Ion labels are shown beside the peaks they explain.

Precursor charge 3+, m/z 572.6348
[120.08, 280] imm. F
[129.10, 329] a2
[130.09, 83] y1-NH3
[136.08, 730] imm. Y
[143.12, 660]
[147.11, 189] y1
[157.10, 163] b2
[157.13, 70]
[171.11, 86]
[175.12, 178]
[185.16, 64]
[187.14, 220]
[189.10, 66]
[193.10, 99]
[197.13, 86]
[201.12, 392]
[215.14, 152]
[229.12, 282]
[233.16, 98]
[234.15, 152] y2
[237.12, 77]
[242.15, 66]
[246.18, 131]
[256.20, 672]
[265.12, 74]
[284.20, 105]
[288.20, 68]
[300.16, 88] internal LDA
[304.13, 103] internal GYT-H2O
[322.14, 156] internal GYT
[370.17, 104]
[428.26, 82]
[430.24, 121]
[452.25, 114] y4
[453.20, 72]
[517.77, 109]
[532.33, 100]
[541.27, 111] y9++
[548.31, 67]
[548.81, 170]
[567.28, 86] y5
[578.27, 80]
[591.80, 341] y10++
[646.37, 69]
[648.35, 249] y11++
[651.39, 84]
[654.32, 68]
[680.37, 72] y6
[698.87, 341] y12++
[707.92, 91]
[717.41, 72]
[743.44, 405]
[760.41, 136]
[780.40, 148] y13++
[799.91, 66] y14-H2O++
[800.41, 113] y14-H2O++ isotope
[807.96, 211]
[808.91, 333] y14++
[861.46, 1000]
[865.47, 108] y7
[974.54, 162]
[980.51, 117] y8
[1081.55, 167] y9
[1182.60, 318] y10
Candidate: VGYTITTDK(cam)LDAFSK (85%); or something else (15%)
Modifications: carbamidomethylation on K9 | Chemical formula: C77H122N18O26 | Monoisotopic mass: 1714.8778 Da | Bond coverage: 13 of 14 | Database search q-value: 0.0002 | Order not shown by the fragments: A12-F13

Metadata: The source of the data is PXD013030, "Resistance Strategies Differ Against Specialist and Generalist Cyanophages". Enzymatic digestion was performed using trypsin. The spectra come from Q Exactive, and fragmentation was by HCD.